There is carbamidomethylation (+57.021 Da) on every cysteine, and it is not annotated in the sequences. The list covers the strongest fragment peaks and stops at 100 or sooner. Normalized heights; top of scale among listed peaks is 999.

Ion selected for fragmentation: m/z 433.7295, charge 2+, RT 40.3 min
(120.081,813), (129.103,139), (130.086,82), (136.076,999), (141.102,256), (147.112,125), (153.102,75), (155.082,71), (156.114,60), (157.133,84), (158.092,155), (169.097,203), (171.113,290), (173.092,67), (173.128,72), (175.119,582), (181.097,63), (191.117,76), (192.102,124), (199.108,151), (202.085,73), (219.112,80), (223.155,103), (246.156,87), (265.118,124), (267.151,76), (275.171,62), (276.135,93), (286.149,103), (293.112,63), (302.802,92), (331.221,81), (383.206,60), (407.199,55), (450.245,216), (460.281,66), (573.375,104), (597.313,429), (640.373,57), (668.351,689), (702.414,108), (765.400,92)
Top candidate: TPAFFQR
Chance of being right: 0.99
Elemental formula: C41H59N11O10
Bond coverage: 5 of 6
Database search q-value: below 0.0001
From protein: DNA helicase (PMI2478, B4EWU5)
Neutral mass: 865.444 Da
Residues the ladder does not order: F5-Q6
Fragment ions:
y1: 175.119
y3: 450.245
y4: 597.313
y5: 668.351
y6: 765.400
y6²⁺: 383.206
b2: 199.108
y1-NH3: 158.092
y2-NH3: 286.149
b2-H2O: 181.097
a2: 171.113
internal PA-CO: 141.102
internal PA: 169.097
internal AF-CO: 191.117
internal AF: 219.112
internal FQ: 276.135
imm. F: 120.081

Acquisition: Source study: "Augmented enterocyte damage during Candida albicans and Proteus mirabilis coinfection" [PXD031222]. Organisms in this study: Candida albicans and Proteus mirabilis HI4320. Sample conditions: strain: HI4320; medium: KBM cell culture medium; treatment: none (unconditioned medium); time: 5 h. The protein sample was treated with trypsin for digestion. Recorded on Q Exactive HF.